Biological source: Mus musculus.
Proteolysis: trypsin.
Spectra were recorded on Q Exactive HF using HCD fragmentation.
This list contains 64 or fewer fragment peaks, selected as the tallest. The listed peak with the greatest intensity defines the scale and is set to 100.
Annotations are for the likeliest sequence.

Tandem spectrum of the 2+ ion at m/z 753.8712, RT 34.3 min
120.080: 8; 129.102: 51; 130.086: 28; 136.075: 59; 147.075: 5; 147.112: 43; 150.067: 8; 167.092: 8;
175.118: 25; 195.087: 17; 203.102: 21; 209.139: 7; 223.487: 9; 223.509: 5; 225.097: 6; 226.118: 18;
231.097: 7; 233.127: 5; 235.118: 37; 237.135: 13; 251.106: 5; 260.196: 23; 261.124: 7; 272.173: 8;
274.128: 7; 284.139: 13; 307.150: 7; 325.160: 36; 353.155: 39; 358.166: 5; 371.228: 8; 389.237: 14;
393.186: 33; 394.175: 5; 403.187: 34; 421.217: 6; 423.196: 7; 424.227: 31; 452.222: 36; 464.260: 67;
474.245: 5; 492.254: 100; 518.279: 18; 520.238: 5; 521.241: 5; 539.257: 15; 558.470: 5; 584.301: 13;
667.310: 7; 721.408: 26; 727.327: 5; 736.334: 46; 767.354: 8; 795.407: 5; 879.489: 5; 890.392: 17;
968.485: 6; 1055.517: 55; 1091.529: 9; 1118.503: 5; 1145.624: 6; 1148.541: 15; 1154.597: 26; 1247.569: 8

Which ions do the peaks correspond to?
y(1) +K (147.112), y(2) +L (260.196), y(3) +E (389.237), y(4) +E (518.279), y(8) (968.485), y(9) +S (1055.517), y(10) +V (1154.597), b(4) (353.155), b(5) +V (452.222), b(6) +S (539.257), b(8) +ST (727.327), b(9) +Y (890.392), b(11) +VE (1118.503), y(1)-H2O (129.102), y(1)-NH3 (130.086), y(3)-H2O (371.228), b(6)-H2O (521.241), a(4) (325.160), a(5) (424.227), immonium Y (136.075)

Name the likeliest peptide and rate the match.
GTGHVSSTYVEELK
Conf.: 99%

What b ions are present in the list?
b4, b5, b6, b8, b9 and b11.

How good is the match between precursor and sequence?
The theoretical m/z is 753.8754, which gives an error of -5.5 ppm.

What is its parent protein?
Serine/threonine-protein phosphatase 4 regulatory subunit 3B (Ppp4r3b, Q922R5), residues 23 to 36.

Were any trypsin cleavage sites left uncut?
Missed sites: 0.